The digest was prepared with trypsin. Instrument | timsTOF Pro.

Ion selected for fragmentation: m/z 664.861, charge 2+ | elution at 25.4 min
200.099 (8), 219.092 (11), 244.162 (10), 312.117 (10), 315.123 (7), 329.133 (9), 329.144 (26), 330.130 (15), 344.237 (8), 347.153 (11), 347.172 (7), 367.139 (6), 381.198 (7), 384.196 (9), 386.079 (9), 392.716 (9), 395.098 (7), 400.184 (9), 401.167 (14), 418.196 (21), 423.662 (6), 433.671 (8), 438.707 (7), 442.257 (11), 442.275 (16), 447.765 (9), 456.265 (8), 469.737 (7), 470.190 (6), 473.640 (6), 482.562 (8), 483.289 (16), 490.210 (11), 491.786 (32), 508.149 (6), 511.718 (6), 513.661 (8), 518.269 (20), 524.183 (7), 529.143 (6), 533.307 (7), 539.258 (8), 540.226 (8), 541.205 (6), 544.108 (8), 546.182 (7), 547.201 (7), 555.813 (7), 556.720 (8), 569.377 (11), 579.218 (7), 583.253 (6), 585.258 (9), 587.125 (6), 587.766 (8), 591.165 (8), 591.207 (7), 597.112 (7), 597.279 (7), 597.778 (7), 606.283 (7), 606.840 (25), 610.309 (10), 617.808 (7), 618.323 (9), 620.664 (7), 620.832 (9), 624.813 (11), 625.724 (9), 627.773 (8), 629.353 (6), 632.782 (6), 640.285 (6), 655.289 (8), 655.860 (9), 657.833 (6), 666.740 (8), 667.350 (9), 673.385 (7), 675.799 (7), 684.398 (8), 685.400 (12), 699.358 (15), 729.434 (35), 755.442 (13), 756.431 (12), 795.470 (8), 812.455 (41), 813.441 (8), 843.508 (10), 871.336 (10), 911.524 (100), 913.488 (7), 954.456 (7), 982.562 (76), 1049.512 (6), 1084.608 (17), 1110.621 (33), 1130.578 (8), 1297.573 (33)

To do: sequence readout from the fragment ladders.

Converting the precursor at m/z 664.861 (2+) to neutral mass gives 1327.707 Da.

Starting from water plus a proton (19.018), the y series reads from the C-terminus:
y? 347.153: +328.135 = a gap, left open
y? 418.196: +71.043 = A
y? 1130.578: +712.382 = a gap, left open
Gap between the last y ion and the whole peptide (MH+): 198.14 = a mass that would fit V + V

Starting from a proton (1.007), the b series reads from the N-terminus:
b? 569.377: +568.370 = a gap, left open
b? 684.398: +115.021 = D
b? 755.442: +71.044 = A
b? 812.455: +57.013 = G
b? 911.524: +99.069 = V
b? 982.562: +71.038 = A
b? 1110.621: +128.059 = Q
Subtracting water and the last b ion from MH+: 200.08 = a gap that fits A + E (order open)

b 569.377 plus y 1130.578 differs from the neutral mass plus two protons by 370.23 = a gap, left open

Combined: <198.14><370.23>DAGVAQ<200.08>. These steps give only the mass of each gap.

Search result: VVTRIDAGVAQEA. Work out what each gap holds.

The gap of 198.14 is VV, calculated 198.137.
The gap of 370.23 is TRI, calculated 370.233.
The gap of 200.08 is EA, calculated 200.080.
The peptide's calculated mass is 1327.710 Da.

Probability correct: 0.99
Peak labels: 329.144 [y3-H2O]; 330.130 [y3-NH3]; 347.153 [y3]; 400.184 [y4-H2O]; 401.167 [y4-NH3]; 418.196 [y4]; 456.265 [b9²⁺]; 491.786 [b10²⁺]; 555.813 [b11²⁺]; 569.377 [b5]; 655.860 [precursor-H2O²⁺]; 684.398 [b6]; 755.442 [b7]; 812.455 [b8]; 911.524 [b9]; 982.562 [b10]; 1110.621 [b11]; 1130.578 [y11]